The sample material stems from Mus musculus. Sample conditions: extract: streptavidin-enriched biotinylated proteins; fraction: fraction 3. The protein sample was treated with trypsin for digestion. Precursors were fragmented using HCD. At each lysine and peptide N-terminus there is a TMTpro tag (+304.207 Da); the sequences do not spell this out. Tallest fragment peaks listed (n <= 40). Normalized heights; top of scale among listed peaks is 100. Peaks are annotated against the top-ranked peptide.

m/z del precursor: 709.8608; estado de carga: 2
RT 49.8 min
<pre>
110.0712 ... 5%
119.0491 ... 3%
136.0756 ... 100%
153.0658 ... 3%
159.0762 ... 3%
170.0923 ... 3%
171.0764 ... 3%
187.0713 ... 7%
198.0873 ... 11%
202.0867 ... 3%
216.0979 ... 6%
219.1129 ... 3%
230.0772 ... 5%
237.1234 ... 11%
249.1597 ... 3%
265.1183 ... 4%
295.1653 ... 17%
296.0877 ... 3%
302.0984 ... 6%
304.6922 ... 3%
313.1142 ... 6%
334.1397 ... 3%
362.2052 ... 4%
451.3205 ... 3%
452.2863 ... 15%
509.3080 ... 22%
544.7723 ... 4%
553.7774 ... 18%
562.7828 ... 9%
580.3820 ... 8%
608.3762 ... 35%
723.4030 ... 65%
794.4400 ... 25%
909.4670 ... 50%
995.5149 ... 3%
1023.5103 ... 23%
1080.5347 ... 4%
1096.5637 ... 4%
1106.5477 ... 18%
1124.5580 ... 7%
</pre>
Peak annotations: 295.1653 y2 +YI | 452.2863 b1 +F | 509.3080 b2 +G | 608.3762 b3 +V | 723.4030 b4 +D | 794.4400 b5 +A | 909.4670 b6 +D | 1023.5103 b7 +N | 1124.5580 b8 +T | 1106.5477 b8-18 | 580.3820 a3 | 995.5149 a7 | 1096.5637 a8 | 159.0762 DA-28 internal | 187.0713 DA internal | 198.0873 NT-18 internal | 216.0979 NT internal | 230.0772 DN internal | 237.1234 TY-28 internal | 265.1183 TY internal | 302.0984 DAD internal | 136.0756 immonium Y
Sequence: FGVDADNTYI (confidence 99%)
Modified residues: only the fixed ones | Share of listed intensity explained: 84% | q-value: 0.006 | Residues the ladder does not order: Y9-I10